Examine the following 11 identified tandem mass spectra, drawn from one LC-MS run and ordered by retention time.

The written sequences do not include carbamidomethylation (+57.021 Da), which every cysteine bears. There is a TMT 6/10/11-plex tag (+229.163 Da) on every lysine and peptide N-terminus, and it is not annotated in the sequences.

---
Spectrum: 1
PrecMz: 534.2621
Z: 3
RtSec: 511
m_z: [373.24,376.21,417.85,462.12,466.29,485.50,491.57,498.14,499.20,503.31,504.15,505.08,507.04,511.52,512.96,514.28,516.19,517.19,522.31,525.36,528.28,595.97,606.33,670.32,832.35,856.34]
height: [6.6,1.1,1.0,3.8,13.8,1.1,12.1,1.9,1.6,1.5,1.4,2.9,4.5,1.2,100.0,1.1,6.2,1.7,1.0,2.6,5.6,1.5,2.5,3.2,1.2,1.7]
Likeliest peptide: RDEDADM[+15.9949]M[+15.9949]K (confidence 90%)
Modifications: oxidation on M7 and oxidation on M8
Backbone bonds with an ion: 2 of 8
Protein's organism: Homo sapiens
Fragment annotation: 373.24: b4^2, 466.29: b6^2, 528.28: precursor-H2O^3, 670.32: y3

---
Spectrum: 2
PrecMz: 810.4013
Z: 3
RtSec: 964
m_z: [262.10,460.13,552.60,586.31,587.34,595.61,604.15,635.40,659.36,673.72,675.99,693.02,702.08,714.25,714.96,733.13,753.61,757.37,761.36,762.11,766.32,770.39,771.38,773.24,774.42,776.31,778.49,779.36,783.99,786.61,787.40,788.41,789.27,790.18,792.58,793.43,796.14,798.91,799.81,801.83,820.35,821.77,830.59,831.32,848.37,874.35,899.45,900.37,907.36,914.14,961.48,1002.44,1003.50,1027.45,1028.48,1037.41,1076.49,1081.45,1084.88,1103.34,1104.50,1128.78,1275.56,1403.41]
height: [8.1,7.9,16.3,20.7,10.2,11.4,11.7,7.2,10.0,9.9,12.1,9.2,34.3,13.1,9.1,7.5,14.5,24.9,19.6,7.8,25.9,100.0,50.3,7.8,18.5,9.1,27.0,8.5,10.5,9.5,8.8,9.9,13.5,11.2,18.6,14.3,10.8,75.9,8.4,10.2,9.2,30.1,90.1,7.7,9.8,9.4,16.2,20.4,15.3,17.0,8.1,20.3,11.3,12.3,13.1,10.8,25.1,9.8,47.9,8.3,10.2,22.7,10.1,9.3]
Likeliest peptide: ETAQNTQTGNQQEPSPNLSR (confidence 99%)
Modifications: only the fixed ones
Backbone bonds with an ion: 13 of 19
Protein's organism: Homo sapiens
Fragment annotation: 262.10: y2, 460.13: b2, 586.31: y5, 587.34: y5+i, 635.40: y11^2, 659.36: b4, 693.02: b11-H2O^2, 702.08: b11^2, 714.25: y13^2, 766.32: b12^2, 770.39: y7, 771.38: y7+i, 773.24: b5, 778.49: y14^2, 821.77: b13-H2O^2, 830.59: b13^2, 874.35: b6, 899.45: y8, 1002.44: b7, 1003.50: b7+i, 1027.45: y9, 1028.48: b17^2, 1084.88: b18^2, 1103.34: b8

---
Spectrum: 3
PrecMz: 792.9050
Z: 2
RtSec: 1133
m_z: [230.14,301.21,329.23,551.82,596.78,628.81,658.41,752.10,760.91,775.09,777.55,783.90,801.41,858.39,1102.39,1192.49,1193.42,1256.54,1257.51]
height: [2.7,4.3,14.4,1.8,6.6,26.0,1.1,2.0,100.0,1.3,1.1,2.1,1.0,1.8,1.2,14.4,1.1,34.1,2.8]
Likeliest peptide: VPGPM[+15.9949]GPNSGPSSR (confidence 90%)
Modifications: oxidation on M5
Backbone bonds with an ion: 3 of 13
Protein's organism: Homo sapiens
Fragment annotation: 301.21: a1, 329.23: b1, 628.81: y13^2, 783.90: precursor-H2O^2, 801.41: y8, 858.39: y9, 1256.54: y13, 1257.51: y13+i

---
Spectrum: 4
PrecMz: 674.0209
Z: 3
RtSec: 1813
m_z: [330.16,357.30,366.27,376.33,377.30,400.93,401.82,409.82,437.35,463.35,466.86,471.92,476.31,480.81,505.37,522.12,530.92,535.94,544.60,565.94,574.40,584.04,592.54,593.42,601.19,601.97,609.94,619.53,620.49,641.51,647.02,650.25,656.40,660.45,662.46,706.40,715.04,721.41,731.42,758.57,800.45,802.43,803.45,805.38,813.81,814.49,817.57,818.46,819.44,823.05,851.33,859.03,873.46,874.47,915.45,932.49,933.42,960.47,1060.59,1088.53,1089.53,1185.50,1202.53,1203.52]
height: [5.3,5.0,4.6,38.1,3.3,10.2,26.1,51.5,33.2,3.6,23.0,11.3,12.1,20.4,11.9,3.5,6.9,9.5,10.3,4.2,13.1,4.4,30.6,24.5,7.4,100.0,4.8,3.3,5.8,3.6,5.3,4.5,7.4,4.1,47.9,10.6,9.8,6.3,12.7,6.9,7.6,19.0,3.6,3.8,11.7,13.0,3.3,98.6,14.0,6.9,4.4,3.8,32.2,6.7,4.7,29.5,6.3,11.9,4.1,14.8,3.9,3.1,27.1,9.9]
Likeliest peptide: M[+15.9949]VPSAAASQNPESEK (confidence 99%)
Modifications: oxidation on M1
Backbone bonds with an ion: 12 of 14
Protein's organism: Homo sapiens
Fragment annotation: 376.33: y1, 409.82: y5^2, 437.35: b7^2, 466.86: y6^2, 471.92: b8-H2O^2, 476.31: b2, 480.81: b8^2, 505.37: y2, 530.92: y7^2, 535.94: b9-H2O^2, 544.60: b9^2, 574.40: y8^2, 592.54: y3, 601.97: b10^2, 609.94: y9^2, 650.25: b11^2, 660.45: b4, 715.04: b12^2, 721.41: y4, 731.42: b5, 758.57: b13^2, 800.45: y5-H2O, 802.43: b6, 803.45: b6+i, 818.46: y5, 819.44: y5+i, 873.46: b7, 874.47: b7+i, 915.45: y6-NH3, 932.49: y6, 933.42: y6+i, 960.47: b8, 1060.59: y7, 1088.53: b9, 1089.53: b9+i, 1202.53: b10, 1203.52: b10+i

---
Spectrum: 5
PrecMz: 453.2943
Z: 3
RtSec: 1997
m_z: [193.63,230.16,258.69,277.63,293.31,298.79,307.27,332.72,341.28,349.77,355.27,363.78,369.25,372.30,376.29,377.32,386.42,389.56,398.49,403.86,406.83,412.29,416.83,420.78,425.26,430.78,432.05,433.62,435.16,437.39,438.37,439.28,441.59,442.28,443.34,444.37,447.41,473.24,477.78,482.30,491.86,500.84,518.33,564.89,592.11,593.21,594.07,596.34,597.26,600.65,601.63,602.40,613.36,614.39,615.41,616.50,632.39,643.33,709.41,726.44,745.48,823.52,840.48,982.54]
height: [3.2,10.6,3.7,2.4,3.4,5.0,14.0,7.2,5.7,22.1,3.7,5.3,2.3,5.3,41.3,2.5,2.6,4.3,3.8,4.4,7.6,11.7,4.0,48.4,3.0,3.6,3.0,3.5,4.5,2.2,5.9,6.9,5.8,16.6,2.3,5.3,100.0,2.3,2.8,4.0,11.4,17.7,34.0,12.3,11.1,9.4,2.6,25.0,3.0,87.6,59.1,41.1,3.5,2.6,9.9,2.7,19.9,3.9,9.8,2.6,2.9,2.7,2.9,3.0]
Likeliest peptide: RLNINAAK (confidence 99%)
Modifications: only the fixed ones
Backbone bonds with an ion: 6 of 7
Protein's organism: Homo sapiens
Fragment annotation: 307.27: b3^2, 363.78: b4^2, 376.29: y1, 377.32: y1+i, 386.42: b1, 420.78: b5^2, 447.41: y2, 482.30: b2-NH3, 491.86: b7^2, 518.33: y3, 596.34: b3-NH3, 597.26: b3-NH3+i, 613.36: b3, 615.41: y4-NH3, 616.50: y4-NH3+i, 632.39: y4, 709.41: b4-NH3, 726.44: b4, 745.48: y5, 840.48: b5, 982.54: b7

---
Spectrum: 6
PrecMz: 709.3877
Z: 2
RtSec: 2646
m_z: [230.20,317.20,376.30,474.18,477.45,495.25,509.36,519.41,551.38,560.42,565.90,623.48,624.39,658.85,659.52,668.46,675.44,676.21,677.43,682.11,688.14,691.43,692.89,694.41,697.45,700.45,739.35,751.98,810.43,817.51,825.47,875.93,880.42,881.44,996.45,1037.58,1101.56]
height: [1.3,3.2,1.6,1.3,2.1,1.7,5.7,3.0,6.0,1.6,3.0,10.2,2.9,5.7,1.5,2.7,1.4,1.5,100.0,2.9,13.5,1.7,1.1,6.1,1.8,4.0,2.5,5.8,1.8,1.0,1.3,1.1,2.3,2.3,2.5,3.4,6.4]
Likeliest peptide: SPPSVQSLAM[+15.9949]R (confidence 90%)
Modifications: oxidation on M10
Backbone bonds with an ion: 3 of 10
Protein's organism: Homo sapiens
Fragment annotation: 317.20: b1, 551.38: y10^2, 697.45: b5, 700.45: precursor-H2O^2, 825.47: b6, 1101.56: y10

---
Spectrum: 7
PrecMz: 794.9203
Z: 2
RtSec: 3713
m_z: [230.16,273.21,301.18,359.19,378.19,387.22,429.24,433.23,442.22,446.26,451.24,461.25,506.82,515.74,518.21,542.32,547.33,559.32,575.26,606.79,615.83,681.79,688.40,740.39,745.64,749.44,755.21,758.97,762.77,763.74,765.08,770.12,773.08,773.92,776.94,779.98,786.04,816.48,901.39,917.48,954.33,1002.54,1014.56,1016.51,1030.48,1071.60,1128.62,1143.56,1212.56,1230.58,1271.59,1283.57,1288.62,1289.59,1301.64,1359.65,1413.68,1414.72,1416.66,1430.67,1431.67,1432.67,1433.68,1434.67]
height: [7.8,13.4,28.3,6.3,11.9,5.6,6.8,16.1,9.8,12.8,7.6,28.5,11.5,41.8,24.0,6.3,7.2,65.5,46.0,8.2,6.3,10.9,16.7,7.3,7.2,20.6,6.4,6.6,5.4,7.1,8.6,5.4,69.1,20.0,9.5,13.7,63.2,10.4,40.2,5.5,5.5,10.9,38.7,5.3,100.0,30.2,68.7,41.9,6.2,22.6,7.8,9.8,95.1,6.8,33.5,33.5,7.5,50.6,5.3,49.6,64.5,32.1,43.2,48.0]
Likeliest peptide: ACGGPTQELSALR (confidence 99%)
Modifications: only the fixed ones
Backbone bonds with an ion: 12 of 12
Protein's organism: Homo sapiens
Fragment annotation: 273.21: a1, 301.18: b1, 359.19: y3, 429.24: y4-NH3, 433.23: a2, 446.26: y4, 461.25: b2, 518.21: b3, 542.32: y5-NH3, 547.33: a4, 559.32: y5, 575.26: b4, 688.40: y6, 755.21: b6-H2O, 786.04: precursor-H2O^2, 816.48: y7, 901.39: b7, 917.48: y8, 1002.54: a8, 1014.56: y9, 1030.48: b8, 1071.60: y10, 1128.62: y11, 1143.56: b9, 1212.56: b10-H2O, 1230.58: b10, 1271.59: y12-NH3, 1283.57: b11-H2O, 1288.62: y12, 1289.59: y12+i, 1301.64: b11, 1414.72: b12

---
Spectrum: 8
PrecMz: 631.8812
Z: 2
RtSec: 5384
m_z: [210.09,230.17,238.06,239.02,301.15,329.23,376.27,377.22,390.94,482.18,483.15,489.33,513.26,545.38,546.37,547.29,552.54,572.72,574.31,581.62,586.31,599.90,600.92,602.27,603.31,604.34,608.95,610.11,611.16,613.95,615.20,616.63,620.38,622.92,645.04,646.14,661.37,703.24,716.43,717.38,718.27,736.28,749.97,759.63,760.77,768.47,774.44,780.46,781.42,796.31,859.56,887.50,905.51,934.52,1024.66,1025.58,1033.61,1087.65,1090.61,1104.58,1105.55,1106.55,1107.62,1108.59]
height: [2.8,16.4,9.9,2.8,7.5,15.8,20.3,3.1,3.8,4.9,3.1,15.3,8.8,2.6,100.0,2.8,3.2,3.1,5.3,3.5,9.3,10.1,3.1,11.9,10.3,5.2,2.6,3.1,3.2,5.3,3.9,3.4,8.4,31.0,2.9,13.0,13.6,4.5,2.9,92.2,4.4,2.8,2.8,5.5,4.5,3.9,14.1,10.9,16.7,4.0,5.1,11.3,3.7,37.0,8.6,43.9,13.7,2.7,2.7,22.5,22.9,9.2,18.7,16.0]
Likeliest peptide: VCLDGLK (confidence 99%)
Modifications: only the fixed ones
Backbone bonds with an ion: 4 of 6
Protein's organism: Homo sapiens
Fragment annotation: 301.15: a1, 329.23: b1, 376.27: y1, 377.22: y1+i, 489.33: y2 or b2, 546.37: y3, 547.29: y3+i, 574.31: a3, 602.27: b3, 622.92: precursor-H2O^2, 661.37: y4, 717.38: b4, 718.27: b4+i, 774.44: y5 or b5, 859.56: a6, 887.50: b6, 934.52: y6

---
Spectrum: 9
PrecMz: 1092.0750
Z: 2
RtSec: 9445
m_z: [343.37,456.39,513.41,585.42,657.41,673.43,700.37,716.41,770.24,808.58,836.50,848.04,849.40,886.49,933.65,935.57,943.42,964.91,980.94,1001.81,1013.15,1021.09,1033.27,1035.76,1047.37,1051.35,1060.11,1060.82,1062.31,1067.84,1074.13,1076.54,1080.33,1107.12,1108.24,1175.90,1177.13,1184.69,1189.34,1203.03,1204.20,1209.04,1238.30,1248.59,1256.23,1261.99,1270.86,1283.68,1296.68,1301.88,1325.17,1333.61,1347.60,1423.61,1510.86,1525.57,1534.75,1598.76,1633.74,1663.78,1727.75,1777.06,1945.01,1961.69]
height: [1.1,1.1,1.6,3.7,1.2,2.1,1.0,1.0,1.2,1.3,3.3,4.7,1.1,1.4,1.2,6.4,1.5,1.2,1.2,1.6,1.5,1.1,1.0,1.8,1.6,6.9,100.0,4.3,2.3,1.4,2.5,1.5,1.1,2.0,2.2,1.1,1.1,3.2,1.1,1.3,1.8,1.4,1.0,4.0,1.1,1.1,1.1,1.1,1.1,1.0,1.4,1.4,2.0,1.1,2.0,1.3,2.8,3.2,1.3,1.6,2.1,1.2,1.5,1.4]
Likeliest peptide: LIGCYVGNTM[+15.9949]EDVVLVR (confidence 90%)
Modifications: oxidation on M10
Backbone bonds with an ion: 5 of 16
Protein's organism: Homo sapiens
Fragment annotation: 585.42: y5, 673.43: b4, 836.50: b5, 935.57: b6, 1248.59: y11, 1598.76: b12, 1727.75: y15

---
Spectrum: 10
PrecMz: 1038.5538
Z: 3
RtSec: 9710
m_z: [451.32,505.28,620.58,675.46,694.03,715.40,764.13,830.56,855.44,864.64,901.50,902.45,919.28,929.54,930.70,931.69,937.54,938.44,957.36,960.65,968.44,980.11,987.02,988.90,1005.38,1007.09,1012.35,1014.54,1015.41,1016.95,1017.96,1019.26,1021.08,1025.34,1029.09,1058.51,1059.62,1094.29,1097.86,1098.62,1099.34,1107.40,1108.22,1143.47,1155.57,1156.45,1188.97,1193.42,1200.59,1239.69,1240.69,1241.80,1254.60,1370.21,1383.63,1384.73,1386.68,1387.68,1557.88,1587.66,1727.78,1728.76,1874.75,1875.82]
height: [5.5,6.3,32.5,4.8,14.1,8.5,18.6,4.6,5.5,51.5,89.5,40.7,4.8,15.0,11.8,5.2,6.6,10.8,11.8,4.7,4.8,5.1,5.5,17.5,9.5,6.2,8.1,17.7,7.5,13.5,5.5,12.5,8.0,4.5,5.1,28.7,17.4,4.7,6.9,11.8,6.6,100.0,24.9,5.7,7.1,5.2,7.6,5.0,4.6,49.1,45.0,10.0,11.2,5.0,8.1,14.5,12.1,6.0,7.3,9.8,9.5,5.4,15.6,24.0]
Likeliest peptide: TPTSVNQTPVETNEFPQLPEGLEK (confidence 99%)
Modifications: only the fixed ones
Backbone bonds with an ion: 12 of 23
Protein's organism: Homo sapiens
Fragment annotation: 451.32: y6^2, 505.28: y2, 620.58: y9^2, 675.46: y4, 694.03: y10^2, 715.40: b5, 855.44: b14-H2O^2, 864.64: b14^2, 901.50: y6, 902.45: y6+i, 938.44: b15^2, 957.36: b7, 980.11: y15^2, 1014.54: y7, 1015.41: y7+i, 1058.51: b8, 1059.62: b8+i, 1107.40: b18^2, 1155.57: b9, 1156.45: b9+i, 1200.59: y19^2, 1239.69: y9, 1240.69: y9+i, 1254.60: b10, 1383.63: b11, 1386.68: y10, 1387.68: y10+i, 1727.78: b14, 1728.76: b14+i, 1874.75: b15

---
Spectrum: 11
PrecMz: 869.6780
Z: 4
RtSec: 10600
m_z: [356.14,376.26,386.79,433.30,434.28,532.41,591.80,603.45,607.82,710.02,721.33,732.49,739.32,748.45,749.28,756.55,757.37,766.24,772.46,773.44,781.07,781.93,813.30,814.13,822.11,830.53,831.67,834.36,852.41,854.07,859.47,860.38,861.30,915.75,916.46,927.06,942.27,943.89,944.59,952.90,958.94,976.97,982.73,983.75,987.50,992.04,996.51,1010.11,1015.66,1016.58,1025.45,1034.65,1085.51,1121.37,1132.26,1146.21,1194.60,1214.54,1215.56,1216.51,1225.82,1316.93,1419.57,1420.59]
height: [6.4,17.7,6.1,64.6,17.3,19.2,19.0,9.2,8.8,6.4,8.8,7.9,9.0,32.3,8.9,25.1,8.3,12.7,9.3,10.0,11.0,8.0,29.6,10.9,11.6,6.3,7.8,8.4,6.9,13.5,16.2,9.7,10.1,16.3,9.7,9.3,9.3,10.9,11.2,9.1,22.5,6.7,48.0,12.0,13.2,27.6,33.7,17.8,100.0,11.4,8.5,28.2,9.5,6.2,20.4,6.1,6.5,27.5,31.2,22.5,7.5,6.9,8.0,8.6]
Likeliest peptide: ILQDCPEEPEAINDEEQFDEIEAVGK (confidence 90%)
Modifications: only the fixed ones
Backbone bonds with an ion: 10 of 25
Protein's organism: Homo sapiens
Fragment annotation: 376.26: y1, 433.30: y2, 434.28: y2+i, 532.41: y3, 603.45: y4, 732.49: y5, 756.55: b11^2, 859.47: b5, 860.38: b5+i, 982.73: y15^2 or b15-H2O^2, 992.04: b15^2, 1085.51: b7, 1214.54: b8

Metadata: The biological material was derived from Homo sapiens. Urea lysis, reduction/alkylation, methanol/chloroform precipitation, LysC/trypsin digestion, TMT 11-plex labelling, high-pH reversed-phase fractionation into 24 pooled fractions; nanoLC 190 min gradient on Orbitrap Fusion Lumos. The sample: run type: fraction series; strain: Jurkat; material: cells; health: T-cell acute lymphoblastic leukemia cell line; time: 4 hours; tmt channels: vehicle (DMSO) x3, ALV1 1 µM, ALV2 1 µM; fraction: 2. Protease: trypsin. Setup: Orbitrap Fusion Lumos, CID. Fragment masses are of low resolution, good to about 0.5 m/z.